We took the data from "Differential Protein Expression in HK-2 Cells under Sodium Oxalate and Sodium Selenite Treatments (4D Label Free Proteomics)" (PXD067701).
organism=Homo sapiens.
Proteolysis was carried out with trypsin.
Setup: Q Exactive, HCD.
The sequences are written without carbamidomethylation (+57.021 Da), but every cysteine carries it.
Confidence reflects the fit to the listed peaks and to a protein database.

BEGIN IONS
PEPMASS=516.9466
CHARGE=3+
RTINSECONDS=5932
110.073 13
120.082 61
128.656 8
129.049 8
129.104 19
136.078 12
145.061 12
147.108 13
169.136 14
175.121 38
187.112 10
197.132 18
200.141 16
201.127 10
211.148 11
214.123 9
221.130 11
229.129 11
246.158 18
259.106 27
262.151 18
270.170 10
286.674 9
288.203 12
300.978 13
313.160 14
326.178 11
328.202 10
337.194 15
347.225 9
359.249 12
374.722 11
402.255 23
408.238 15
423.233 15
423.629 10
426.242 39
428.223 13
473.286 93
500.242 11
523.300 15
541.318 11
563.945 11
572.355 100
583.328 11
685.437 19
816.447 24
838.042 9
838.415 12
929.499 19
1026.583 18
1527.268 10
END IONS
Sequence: SGNITFDEIVNIAR (confidence 99%)
Modifications: none
Formula: C67H109N19O23
Theoretical neutral mass: 1547.7944 Da
Share of listed intensity explained: 44%
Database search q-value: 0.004
Order not shown by the fragments: S1-G2, I4-F6, D7-E8
Peaks accounted for: imm F at 120.082 | b2 at 145.061 | y1 at 175.121 | y2-NH3 at 229.129 | y2 at 246.158 | b3 at 259.106 | y5++ at 286.674 | y3 at 359.249 | y4 at 473.286 | y5 at 572.355 | y6 at 685.437 | y8 at 929.499